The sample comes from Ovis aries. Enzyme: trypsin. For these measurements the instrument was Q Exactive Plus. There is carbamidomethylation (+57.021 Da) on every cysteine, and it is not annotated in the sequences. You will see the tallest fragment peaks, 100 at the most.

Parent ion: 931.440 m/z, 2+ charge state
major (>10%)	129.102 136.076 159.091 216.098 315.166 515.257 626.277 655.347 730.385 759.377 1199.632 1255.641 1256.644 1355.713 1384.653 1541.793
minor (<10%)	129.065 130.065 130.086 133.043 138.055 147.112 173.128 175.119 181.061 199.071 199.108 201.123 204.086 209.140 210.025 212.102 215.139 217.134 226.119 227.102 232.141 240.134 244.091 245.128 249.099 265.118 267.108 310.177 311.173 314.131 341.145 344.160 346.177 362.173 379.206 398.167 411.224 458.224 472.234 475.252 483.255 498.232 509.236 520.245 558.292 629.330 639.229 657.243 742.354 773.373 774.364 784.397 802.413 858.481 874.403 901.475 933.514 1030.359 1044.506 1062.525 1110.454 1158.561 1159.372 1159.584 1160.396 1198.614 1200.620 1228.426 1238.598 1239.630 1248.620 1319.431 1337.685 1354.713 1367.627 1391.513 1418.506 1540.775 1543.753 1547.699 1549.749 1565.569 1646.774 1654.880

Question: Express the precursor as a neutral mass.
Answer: 1860.865 Da, the result of (m/z minus 1.00728) times 2.

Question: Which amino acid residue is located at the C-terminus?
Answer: Arginine, symbol R.

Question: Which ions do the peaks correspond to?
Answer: y1 = 175.119, y2 = 232.141, y5 = 515.257, y7 = 759.377, y8 = 874.403, y10 = 1044.506, y11 = 1158.561, y13 = 1384.653, y14 = 1547.699, y14++ = 774.364, y15 = 1646.774, b2 = 216.098, b3 = 315.166, y3-NH3 = 344.160, y5-NH3 = 498.232, y7-NH3 = 742.354, y13-NH3 = 1367.627, b2-NH3 = 199.071, int PE-CO = 199.108, int PF-CO = 217.134, int PE = 227.102, int EN = 244.091, int PF = 245.128, int PEN = 341.145, int PENG = 398.167, int PENGLD = 626.277, Y immonium = 136.076

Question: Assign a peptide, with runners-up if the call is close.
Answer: SQVYPENGLDPFPGEGR 99%

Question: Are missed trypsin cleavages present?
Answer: None present.

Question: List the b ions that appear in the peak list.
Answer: b2 and b3.